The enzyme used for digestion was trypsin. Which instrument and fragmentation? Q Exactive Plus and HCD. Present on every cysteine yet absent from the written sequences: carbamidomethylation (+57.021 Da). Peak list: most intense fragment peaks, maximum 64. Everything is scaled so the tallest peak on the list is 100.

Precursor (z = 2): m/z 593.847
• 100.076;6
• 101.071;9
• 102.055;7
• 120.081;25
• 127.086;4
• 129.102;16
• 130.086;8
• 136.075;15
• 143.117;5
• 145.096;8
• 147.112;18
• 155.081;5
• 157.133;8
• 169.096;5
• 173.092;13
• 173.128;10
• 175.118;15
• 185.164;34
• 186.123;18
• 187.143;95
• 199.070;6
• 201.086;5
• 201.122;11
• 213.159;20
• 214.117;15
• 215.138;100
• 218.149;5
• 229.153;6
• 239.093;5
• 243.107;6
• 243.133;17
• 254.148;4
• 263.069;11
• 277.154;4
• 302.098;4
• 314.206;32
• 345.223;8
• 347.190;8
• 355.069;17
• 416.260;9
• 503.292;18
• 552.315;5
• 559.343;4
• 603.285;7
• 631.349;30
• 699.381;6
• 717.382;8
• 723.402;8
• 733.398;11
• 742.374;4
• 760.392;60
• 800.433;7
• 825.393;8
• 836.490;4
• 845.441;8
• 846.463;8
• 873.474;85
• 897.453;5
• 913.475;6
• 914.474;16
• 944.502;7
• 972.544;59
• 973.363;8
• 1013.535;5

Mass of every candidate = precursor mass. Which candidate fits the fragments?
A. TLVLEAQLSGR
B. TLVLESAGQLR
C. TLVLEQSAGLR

Option C.

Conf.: probable, 90%
Peak labels: 101.071 (Q immonium) | 102.055 (E immonium) | 175.118 (y_1) | 185.164 (internal LV-CO) | 187.143 (a_2) | 213.159 (internal LV) | 215.138 (b_2) | 243.133 (internal LE) | 314.206 (b_3) | 345.223 (y_3) | 416.260 (y_4) | 503.292 (y_5) | 631.349 (y_6) | 760.392 (y_7) | 873.474 (y_8) | 972.544 (y_9)